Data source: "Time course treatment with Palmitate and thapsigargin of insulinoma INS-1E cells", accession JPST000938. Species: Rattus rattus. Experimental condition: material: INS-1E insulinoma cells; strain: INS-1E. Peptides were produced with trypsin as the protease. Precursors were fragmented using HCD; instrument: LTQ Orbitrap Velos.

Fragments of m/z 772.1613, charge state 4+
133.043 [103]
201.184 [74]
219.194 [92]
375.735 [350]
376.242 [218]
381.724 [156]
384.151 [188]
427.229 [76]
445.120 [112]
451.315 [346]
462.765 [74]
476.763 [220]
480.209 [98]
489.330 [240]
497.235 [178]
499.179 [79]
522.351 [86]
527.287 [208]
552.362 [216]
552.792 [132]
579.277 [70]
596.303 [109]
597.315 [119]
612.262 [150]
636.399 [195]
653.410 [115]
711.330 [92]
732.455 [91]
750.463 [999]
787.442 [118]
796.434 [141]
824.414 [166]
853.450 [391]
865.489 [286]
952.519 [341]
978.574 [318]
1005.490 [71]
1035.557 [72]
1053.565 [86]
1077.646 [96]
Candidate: [+304.2054]-ALFC[+57.0215]GVTC[+57.0215]ALDPDGNLVLDPTTK[+304.2054]
Confidence: confident
Alternatives: -
Molecular formula: C121[13C]14H221N33[15N]2O42S2 | Theoretical neutral mass: 3084.6085 Da | Precursor error: +2.5 ppm | Matched intensity: 71% | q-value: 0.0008 | Measured neutral mass: 3084.616 Da | Residues the ladder does not order: A1-L2, C8-D11, P12-L16
Labelled peaks: 133.043 C(cam) immonium, 375.735 y4++, 376.242 y4++ isotope, 384.151 PDGN internal, 451.315 y1+, 489.330 b2+, 497.235 PDGNL internal, 552.362 y2+, 596.303 PDGNLV internal, 636.399 b3+, 653.410 y3+, 732.455 y4-H2O+, 750.463 y4+, 787.442 y12++, 796.434 b4+, 853.450 b5+, 865.489 y5+, 952.519 b6+, 978.574 y6+, 1035.557 b7-H2O+, 1053.565 b7+, 1077.646 y7+